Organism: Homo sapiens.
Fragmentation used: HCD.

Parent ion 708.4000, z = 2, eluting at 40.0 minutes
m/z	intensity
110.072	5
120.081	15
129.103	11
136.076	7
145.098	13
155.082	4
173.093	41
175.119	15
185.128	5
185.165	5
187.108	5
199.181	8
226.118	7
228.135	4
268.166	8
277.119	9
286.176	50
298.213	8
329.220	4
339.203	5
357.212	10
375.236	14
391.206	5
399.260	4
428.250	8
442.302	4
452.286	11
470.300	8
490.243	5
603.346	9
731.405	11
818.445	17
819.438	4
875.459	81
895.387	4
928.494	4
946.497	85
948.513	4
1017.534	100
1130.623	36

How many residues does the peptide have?
It contains 14 residues.

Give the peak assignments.
y1 +R 175.119, y3 +TV 375.236, y5 +LD 603.346, y6 +Q 731.405, y7 +S 818.445, y8 +G 875.459, y9 +A 946.497, y10 +A 1017.534, y11 +L 1130.623, b2 +TA 173.093, b3 +L 286.176, b4 +L 399.260, b5 +A 470.300, y9-H2O 928.494, b2-H2O 155.082, b3-H2O 268.166, b5-H2O 452.286, a2 145.098, a5 442.302, AL internal 185.128, ALL internal 298.213

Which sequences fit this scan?
TALLAAGSQLDTVR (99%)

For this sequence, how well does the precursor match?
From the calculated m/z, 708.3963, an error of +5.3 ppm follows.